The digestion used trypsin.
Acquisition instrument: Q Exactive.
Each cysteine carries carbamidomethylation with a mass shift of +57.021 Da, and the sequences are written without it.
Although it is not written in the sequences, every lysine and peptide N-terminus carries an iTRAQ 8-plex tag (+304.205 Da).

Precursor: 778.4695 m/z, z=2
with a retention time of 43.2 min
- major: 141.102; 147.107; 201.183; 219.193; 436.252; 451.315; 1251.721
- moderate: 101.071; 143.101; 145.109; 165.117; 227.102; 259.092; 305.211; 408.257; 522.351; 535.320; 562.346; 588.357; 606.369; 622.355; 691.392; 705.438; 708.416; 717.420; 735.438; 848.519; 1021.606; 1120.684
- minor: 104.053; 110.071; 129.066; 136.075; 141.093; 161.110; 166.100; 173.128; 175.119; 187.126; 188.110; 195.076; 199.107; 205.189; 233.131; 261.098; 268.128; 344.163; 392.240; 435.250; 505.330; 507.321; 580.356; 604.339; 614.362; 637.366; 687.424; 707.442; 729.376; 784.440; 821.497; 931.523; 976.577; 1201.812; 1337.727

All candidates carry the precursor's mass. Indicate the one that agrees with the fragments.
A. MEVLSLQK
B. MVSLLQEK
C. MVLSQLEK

Candidate B.

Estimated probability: 99%
Fragment assignments: [(101.07, "Imm-Q"), (104.05, "Imm-M"), (305.21, "intact tag"), (408.26, "a1"), (436.25, "b1"), (451.32, "y1"), (507.32, "a2"), (535.32, "b2"), (562.35, "y2-H2O"), (580.36, "y2"), (604.34, "b3-H2O"), (622.36, "b3"), (691.39, "y3-NH3"), (707.44, "a4"), (708.42, "y3"), (717.42, "b4-H2O"), (735.44, "b4"), (821.50, "y4"), (848.52, "b5"), (976.58, "b6"), (1021.61, "y6"), (1120.68, "y7")]